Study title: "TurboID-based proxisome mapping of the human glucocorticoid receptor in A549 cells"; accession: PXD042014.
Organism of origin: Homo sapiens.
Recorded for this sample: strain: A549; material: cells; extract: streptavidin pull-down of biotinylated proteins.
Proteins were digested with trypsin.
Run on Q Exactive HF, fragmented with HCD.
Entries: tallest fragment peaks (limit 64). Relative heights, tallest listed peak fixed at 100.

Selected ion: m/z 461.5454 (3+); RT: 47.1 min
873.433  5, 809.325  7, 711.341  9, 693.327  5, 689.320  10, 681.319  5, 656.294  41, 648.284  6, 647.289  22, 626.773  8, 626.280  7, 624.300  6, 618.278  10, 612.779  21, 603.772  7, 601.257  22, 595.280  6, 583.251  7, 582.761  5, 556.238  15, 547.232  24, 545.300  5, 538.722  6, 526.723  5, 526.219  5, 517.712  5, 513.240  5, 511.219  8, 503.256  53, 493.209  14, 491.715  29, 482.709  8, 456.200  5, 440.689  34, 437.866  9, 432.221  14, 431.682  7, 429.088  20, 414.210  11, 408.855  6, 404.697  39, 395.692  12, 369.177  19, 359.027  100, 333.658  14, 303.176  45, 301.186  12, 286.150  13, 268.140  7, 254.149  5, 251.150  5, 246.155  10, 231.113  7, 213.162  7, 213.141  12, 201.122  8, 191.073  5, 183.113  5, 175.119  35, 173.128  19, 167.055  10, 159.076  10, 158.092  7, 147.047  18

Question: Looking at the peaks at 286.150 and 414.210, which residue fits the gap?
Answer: The spacing comes out at 128.060. That corresponds to glutamine (Q), residue mass 128.059.

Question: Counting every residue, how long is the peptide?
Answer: The peptide has 11 residues.

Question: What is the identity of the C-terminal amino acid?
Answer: R = arginine.

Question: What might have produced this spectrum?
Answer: REQECYAAEQR (0.90)

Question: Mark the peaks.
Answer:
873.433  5 [none], 809.325  7 [b6], 711.341  9 [none], 693.327  5 [none], 689.320  10 [none], 681.319  5 [none], 656.294  41 [none], 648.284  6 [none], 647.289  22 [none], 626.773  8 [none], 626.280  7 [none], 624.300  6 [none], 618.278  10 [none], 612.779  21 [none], 603.772  7 [none], 601.257  22 [none], 595.280  6 [none], 583.251  7 [none], 582.761  5 [none], 556.238  15 [none], 547.232  24 [none], 545.300  5 [none], 538.722  6 [none], 526.723  5 [none], 526.219  5 [b4-17], 517.712  5 [none], 513.240  5 [none], 511.219  8 [none], 503.256  53 [y4], 493.209  14 [none], 491.715  29 [none], 482.709  8 [none], 456.200  5 [none], 440.689  34 [b7^2+], 437.866  9 [none], 432.221  14 [y3], 431.682  7 [b7-18^2+], 429.088  20 [none], 414.210  11 [b3], 408.855  6 [none], 404.697  39 [none], 395.692  12 [none], 369.177  19 [y6^2+], 359.027  100 [none], 333.658  14 [none], 303.176  45 [y2], 301.186  12 [none], 286.150  13 [b2], 268.140  7 [b2-18], 254.149  5 [none], 251.150  5 [none], 246.155  10 [none], 231.113  7 [none], 213.162  7 [none], 213.141  12 [none], 201.122  8 [none], 191.073  5 [none], 183.113  5 [none], 175.119  35 [y1], 173.128  19 [none], 167.055  10 [none], 159.076  10 [none], 158.092  7 [y1-17], 147.047  18 [none]

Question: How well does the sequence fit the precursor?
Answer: From the calculated m/z, 461.5421, an error of +7.2 ppm follows.

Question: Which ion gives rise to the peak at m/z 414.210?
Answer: Peak m/z 414.210 -> b3: the first 3 residues (REQ), charge 1+.

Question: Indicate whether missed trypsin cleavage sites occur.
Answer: Yes, 1; the enzyme did not cut after R1.

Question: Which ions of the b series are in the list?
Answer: b2, b3, b6 and b7.